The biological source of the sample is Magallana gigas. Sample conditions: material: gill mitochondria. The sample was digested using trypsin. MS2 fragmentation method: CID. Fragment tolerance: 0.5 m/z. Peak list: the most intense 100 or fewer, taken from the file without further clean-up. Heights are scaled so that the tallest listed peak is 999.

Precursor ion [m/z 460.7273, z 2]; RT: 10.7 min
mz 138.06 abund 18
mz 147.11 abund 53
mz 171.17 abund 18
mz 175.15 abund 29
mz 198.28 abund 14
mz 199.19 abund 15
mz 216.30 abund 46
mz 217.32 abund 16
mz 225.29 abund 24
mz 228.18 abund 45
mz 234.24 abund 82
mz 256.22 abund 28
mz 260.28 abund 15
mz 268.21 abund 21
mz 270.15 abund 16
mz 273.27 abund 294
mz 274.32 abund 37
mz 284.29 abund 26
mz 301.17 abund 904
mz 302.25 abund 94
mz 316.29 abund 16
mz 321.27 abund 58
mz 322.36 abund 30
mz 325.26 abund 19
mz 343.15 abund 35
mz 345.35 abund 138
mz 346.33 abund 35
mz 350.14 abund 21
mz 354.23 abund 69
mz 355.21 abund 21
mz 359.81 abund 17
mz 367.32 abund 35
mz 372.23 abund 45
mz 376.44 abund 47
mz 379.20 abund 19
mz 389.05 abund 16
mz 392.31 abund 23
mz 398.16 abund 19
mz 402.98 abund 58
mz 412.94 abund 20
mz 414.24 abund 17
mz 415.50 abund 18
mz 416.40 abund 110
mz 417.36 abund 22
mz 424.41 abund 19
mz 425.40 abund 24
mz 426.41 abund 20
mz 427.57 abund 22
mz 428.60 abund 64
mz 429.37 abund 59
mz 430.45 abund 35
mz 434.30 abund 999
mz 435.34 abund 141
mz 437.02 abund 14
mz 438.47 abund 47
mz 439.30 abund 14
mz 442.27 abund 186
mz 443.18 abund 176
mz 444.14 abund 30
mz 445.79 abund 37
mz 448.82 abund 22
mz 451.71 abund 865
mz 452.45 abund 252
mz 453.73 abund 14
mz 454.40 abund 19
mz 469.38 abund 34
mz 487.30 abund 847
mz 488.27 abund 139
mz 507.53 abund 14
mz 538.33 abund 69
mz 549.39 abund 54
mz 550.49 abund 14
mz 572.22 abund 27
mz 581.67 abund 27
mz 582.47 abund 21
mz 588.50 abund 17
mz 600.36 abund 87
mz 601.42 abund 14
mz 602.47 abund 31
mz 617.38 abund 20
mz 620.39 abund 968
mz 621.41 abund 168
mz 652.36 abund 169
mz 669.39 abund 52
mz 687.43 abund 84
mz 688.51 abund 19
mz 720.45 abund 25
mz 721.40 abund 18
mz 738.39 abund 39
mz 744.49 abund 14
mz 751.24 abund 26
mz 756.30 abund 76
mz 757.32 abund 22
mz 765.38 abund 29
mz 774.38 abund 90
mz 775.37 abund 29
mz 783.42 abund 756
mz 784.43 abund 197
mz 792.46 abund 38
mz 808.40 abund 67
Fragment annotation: 147.11 is y1 +K | 234.24 is y2 +S | 321.27 is y3 +S | 434.30 is y4 +L | 549.39 is y5 +D | 620.39 is y6 +A | 783.42 is y7 +Y | 301.17 is b2 +HY | 372.23 is b3 +A | 487.30 is b4 +D | 600.36 is b5 +L | 687.43 is b6 +S | 774.38 is b7 +S | 416.40 is y4-H2O | 602.47 is y6-H2O | 354.23 is b3-H2O | 669.39 is b6-H2O | 756.30 is b7-H2O | 273.27 is a2 | 451.71 is precursor-H2O++ | 435.34 is y4 M+1 | 488.27 is b4 M+1 | 550.49 is y5 M+1 | 601.42 is b5 M+1 | 621.41 is y6 M+1 | 688.51 is b6 M+1 | 757.32 is b7-H2O M+1 | 775.37 is b7 M+1 | 784.43 is y7 M+1
Matches: {"HYADLSSK": "very high, 99%"}
Mods: none
Formula: C40H61N11O14
Calculated mass: 919.4399 Da
Precursor error: +0.1 ppm
Bond coverage: 7 of 7
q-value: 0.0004
Order taken from the database: none